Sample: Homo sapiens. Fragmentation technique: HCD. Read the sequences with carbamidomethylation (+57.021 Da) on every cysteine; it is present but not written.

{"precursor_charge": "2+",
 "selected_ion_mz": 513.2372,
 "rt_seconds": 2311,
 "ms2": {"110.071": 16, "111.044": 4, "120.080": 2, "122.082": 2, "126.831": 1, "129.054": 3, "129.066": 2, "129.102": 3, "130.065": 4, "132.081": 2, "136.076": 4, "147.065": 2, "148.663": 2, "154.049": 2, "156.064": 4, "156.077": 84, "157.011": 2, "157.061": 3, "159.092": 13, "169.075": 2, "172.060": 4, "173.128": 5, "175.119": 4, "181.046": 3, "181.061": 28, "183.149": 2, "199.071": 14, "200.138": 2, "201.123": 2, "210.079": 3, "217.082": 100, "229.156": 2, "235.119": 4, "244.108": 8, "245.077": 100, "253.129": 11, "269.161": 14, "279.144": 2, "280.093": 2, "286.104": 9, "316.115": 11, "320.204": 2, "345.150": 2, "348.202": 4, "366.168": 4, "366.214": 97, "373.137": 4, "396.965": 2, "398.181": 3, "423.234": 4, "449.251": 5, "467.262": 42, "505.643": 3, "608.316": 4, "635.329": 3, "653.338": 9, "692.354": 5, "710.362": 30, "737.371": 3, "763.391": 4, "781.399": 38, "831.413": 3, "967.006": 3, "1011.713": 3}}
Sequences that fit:
  DEAGWTPLH (confidence 0.99)
Formula: C46H64N12O15
Monoisotopic mass: 1024.4614 Da
Share of listed intensity explained: 77%
Cleavages seen: 7 of 8
From protein: Protein phosphatase 1 regulatory subunit 27 (PPP1R27, Q86WC6)
Taxon: Homo sapiens
Residues whose order the peaks leave open: D1-E2
Peak assignments: imm. H at 110.071, int(AG) at 129.066, y1 at 156.077, imm. W at 159.092, a2 at 217.082, int(GW) at 244.108, b2 at 245.077, y2 at 269.161, b3 at 316.115, y3-18 at 348.202, y3 at 366.214, b4 at 373.137, y4-18 at 449.251, y4 at 467.262, y5-18 at 635.329, y5 at 653.338, y6-18 at 692.354, y6 at 710.362, y7-18 at 763.391, y7 at 781.399